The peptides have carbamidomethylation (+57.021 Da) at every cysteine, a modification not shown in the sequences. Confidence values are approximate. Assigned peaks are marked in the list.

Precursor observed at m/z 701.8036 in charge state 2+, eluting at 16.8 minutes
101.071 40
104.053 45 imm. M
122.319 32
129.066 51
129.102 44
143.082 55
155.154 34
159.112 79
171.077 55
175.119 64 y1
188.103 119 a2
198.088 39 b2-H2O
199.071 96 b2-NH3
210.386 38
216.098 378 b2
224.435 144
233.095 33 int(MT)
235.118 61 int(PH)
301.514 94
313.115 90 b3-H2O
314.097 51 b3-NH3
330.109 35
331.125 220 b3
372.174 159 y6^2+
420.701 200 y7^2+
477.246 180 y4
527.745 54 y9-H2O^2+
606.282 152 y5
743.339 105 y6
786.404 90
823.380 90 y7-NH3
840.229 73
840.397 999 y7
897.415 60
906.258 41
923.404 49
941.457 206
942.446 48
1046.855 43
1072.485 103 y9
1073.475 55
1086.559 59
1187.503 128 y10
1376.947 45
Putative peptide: NTDMTPHESNTR (firm)
Mods: none
Formula: C54H87N19O23S
Error: -1.2 ppm
Source protein: Glutamine synthetase (OGH68_09730, A0ABY6I683)
Location: 82-93
Cleavage: one end was not made by the enzyme

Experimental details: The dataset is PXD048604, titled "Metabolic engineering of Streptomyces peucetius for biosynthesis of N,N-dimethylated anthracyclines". Sampled organism(s): Streptomyces peucetius subsp. caesius. Digestion was done with trypsin. Setup: Q Exactive HF, HCD.